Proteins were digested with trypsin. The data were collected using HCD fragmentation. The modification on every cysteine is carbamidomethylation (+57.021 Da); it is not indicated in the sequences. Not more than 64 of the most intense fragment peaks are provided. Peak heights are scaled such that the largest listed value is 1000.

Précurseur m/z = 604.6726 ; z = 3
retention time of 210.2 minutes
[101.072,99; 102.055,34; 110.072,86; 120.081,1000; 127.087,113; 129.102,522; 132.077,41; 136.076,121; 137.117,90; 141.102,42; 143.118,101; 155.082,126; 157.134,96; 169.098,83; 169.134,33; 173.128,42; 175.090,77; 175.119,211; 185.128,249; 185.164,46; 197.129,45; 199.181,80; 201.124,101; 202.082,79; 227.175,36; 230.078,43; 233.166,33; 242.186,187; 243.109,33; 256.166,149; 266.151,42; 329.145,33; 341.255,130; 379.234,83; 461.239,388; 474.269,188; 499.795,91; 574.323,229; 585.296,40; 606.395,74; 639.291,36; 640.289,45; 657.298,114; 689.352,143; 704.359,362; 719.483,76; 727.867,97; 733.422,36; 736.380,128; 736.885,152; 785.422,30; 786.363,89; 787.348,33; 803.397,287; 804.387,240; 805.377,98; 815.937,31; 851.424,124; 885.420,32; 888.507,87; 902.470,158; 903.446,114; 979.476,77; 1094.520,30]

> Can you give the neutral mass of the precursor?
(m/z − 1.00728) × 3 = 1810.996 Da.

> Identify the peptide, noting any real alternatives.
  LKVPPAINQFTQ[Deamidated]ALDR: 99%

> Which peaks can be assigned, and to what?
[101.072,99 [imm Q]; 102.055,34 [none]; 110.072,86 [none]; 120.081,1000 [imm F]; 127.087,113 [none]; 129.102,522 [none]; 132.077,41 [none]; 136.076,121 [none]; 137.117,90 [none]; 141.102,42 [none]; 143.118,101 [none]; 155.082,126 [none]; 157.134,96 [none]; 169.098,83 [none]; 169.134,33 [none]; 173.128,42 [none]; 175.090,77 [none]; 175.119,211 [y1]; 185.128,249 [none]; 185.164,46 [none]; 197.129,45 [none]; 199.181,80 [none]; 201.124,101 [none]; 202.082,79 [none]; 227.175,36 [none]; 230.078,43 [none]; 233.166,33 [none]; 242.186,187 [b2]; 243.109,33 [none]; 256.166,149 [none]; 266.151,42 [internal-PPA]; 329.145,33 [none]; 341.255,130 [b3]; 379.234,83 [internal-PPAI]; 461.239,388 [none]; 474.269,188 [y4]; 499.795,91 [none]; 574.323,229 [none]; 585.296,40 [y5-H2O]; 606.395,74 [b6]; 639.291,36 [none]; 640.289,45 [none]; 657.298,114 [none]; 689.352,143 [none]; 704.359,362 [y6]; 719.483,76 [b7]; 727.867,97 [y13-NH3++]; 733.422,36 [none]; 736.380,128 [y13++]; 736.885,152 [y13++ isotope]; 785.422,30 [none]; 786.363,89 [none]; 787.348,33 [none]; 803.397,287 [none]; 804.387,240 [none]; 805.377,98 [none]; 815.937,31 [none]; 851.424,124 [y7]; 885.420,32 [none]; 888.507,87 [none]; 902.470,158 [none]; 903.446,114 [none]; 979.476,77 [y8]; 1094.520,30 [none]]

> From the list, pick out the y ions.
y1, y4, y6, y7, y8 and y13.